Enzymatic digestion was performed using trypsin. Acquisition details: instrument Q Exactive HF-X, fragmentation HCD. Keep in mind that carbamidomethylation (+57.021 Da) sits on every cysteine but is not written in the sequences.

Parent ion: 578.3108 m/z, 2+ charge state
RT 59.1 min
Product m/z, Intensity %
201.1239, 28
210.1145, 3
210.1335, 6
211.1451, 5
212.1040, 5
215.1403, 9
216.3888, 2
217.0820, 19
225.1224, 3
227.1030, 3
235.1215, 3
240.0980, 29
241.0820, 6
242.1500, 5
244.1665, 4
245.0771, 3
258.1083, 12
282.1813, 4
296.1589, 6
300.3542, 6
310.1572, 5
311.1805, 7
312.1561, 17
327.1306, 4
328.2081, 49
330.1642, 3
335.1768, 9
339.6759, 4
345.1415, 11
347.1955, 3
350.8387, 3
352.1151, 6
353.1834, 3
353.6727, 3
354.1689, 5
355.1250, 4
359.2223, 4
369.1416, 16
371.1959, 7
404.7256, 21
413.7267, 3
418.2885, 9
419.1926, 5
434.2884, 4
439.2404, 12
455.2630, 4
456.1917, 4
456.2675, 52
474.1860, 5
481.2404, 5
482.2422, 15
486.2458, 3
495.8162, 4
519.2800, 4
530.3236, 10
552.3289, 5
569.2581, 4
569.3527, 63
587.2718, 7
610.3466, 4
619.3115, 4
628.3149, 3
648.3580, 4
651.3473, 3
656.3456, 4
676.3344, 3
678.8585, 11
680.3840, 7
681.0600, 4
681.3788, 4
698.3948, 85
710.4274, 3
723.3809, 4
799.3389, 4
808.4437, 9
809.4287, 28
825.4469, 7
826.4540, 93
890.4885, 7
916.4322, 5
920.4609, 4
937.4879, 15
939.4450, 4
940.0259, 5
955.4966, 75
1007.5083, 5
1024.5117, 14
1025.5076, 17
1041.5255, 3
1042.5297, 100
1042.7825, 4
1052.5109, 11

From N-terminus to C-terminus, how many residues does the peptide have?
Residue count: 9.

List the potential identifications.
LSEQELQFR(+6)
Match probability: 99%
Runners-up: none

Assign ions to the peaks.
201.1239 is b2; 217.0820 is internal-SE; 240.0980 is internal-EQ-H2O; 242.1500 is internal-LQ; 258.1083 is internal-EQ; 311.1805 is y2-NH3; 312.1561 is b3-H2O; 327.1306 is internal-SEQ-H2O; 328.2081 is y2; 330.1642 is b3; 345.1415 is internal-SEQ; 353.1834 is internal-QEL-H2O; 371.1959 is internal-QEL; 404.7256 is y6-H2O^2; 413.7267 is y6^2; 439.2404 is y3-NH3; 456.2675 is y3; 474.1860 is internal-SEQE; 552.3289 is y4-NH3; 569.2581 is b5-H2O; 569.3527 is y4; 587.2718 is b5; 680.3840 is y5-H2O; 698.3948 is y5; 808.4437 is y6-H2O; 809.4287 is y6-NH3; 826.4540 is y6; 937.4879 is y7-H2O; 955.4966 is y7; 1024.5117 is y8-H2O; 1025.5076 is y8-NH3; 1042.5297 is y8

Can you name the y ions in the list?
y2, y3, y4, y5, y6, y7 and y8.

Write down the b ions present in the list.
b2, b3 and b5.

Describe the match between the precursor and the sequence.
Compared with the calculated m/z (578.3086), the error amounts to +3.7 ppm.